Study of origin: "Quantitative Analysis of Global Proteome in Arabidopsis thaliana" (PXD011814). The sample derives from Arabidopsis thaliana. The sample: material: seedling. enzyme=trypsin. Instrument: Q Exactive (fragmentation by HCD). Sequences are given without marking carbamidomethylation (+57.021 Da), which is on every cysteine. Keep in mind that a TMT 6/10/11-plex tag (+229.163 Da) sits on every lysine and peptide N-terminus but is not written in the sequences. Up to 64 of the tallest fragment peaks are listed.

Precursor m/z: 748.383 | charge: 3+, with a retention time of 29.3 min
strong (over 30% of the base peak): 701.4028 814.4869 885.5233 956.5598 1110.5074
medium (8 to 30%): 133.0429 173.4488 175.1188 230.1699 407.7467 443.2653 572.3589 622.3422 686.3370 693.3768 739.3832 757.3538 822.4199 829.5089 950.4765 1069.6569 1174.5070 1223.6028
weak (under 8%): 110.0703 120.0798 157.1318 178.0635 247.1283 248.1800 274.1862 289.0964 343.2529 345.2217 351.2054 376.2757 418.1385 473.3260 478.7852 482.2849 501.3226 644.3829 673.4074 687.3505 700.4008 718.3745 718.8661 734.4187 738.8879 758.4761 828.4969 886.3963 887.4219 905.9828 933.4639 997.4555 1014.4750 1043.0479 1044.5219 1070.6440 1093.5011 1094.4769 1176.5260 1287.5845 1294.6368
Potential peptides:
1) ISAAEIAAICQEAGM[Oxidation]HAVR | 0.90
PTMs: oxidation on M15; Intensity explained: 67%; Neutral mass: 2242.127 Da; Stretches of unproven order: S2-A3, Q11-A13, G14-M15
Peak labels:
m/z 110.0703: immonium H
m/z 133.0429: immonium C(cam)
m/z 175.1188: y1
m/z 230.1699: tag ion
m/z 274.1862: y2
m/z 289.0964: internal-CQ
m/z 343.2529: b1
m/z 345.2217: y3
m/z 418.1385: internal-CQE
m/z 473.3260: a3
m/z 482.2849: y4
m/z 501.3226: b3
m/z 572.3589: b4
m/z 622.3422: y6-CH4SO
m/z 673.4074: a5
m/z 686.3370: y6
m/z 693.3768: y7-CH4SO
m/z 701.4028: b5
m/z 814.4869: b6
m/z 822.4199: y8-CH4SO
m/z 885.5233: b7
m/z 950.4765: y9-CH4SO
m/z 956.5598: b8
m/z 997.4555: y9-NH3
m/z 1014.4750: y9
m/z 1110.5074: y10-CH4SO
m/z 1174.5070: y10
m/z 1287.5845: y11
m/z 1294.6368: y12-CH4SO